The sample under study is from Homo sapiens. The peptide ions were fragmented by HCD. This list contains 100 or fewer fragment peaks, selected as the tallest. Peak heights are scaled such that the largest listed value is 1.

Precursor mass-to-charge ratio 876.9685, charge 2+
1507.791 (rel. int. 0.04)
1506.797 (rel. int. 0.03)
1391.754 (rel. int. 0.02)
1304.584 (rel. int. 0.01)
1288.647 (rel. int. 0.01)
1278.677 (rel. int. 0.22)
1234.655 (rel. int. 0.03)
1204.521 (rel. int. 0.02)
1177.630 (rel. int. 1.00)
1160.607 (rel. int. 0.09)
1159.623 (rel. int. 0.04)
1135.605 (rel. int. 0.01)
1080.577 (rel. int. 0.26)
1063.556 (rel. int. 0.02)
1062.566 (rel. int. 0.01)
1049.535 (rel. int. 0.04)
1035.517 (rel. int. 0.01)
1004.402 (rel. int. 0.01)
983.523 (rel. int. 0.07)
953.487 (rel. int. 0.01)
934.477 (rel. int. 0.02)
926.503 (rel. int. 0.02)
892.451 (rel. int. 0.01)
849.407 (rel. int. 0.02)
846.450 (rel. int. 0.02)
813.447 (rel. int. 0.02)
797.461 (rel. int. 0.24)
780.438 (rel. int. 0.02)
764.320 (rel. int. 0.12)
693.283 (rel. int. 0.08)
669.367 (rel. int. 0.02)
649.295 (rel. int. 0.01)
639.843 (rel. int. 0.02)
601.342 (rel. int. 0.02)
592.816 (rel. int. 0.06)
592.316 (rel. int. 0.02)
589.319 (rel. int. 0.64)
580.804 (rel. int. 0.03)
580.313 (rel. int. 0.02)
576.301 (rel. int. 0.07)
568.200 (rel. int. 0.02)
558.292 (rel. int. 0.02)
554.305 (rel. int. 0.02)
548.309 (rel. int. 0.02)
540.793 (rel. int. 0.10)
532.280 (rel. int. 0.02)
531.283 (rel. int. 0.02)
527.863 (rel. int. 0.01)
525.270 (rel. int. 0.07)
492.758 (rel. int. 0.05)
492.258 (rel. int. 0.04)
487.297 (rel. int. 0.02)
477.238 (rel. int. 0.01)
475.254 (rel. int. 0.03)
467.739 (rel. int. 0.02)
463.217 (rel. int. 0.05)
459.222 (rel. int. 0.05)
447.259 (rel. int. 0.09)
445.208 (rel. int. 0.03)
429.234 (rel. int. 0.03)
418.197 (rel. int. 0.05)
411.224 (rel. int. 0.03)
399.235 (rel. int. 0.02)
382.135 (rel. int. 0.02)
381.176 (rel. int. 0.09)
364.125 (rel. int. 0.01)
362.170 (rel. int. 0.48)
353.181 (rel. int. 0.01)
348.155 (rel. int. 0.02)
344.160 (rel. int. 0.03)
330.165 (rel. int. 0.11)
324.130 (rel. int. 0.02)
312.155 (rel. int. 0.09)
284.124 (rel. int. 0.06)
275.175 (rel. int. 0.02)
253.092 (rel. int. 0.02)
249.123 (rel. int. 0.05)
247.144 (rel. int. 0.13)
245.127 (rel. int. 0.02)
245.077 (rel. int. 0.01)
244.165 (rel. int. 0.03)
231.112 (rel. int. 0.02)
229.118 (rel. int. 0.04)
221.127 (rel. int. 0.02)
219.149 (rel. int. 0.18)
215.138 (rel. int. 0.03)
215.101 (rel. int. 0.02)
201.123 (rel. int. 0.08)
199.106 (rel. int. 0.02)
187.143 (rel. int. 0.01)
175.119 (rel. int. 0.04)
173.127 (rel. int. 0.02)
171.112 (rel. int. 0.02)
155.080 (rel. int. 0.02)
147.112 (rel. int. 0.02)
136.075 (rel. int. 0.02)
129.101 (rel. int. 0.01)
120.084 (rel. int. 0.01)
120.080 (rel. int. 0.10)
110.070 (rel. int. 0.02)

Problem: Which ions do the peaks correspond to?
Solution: y1 (147.112), y2 (244.165), y4 (487.297), y5 (601.342), y7 (797.461), y8 (926.503), y9 (983.523), y10 (1080.577), y10^2 (540.793), y11 (1177.630), y11^2 (589.319), y12 (1278.677), y12^2 (639.843), y13 (1391.754), y14 (1506.797), b2 (247.144), b3 (362.170), b4 (475.254), b5 (576.301), y1-H2O (129.101), y7-NH3 (780.438), y10-H2O (1062.566), y10-NH3 (1063.556), y10-NH3^2 (532.280), y11-H2O (1159.623), y11-NH3 (1160.607), y11-H2O^2 (580.313), y11-NH3^2 (580.804), b3-H2O (344.160), b5-H2O (558.292), b10-H2O (1035.517), a2 (219.149), a4 (447.259), a5 (548.309), internal-PG (155.080), internal-TP-CO (171.112), internal-IT-CO (187.143), internal-TP (199.106), internal-DI-CO (201.123), internal-VD (215.101), internal-IT (215.138), internal-DI (229.118), internal-PGE (284.124), internal-DIT-H2O (312.155), internal-DIT (330.165), internal-TPPG (353.181), internal-PPGE (381.176), internal-VDIT (429.234), internal-PVNSR (554.305), imm(F) (120.080), y14 isotope (1507.791)

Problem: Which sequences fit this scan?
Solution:
1) FVDITPPGEPVNSRPK (secure)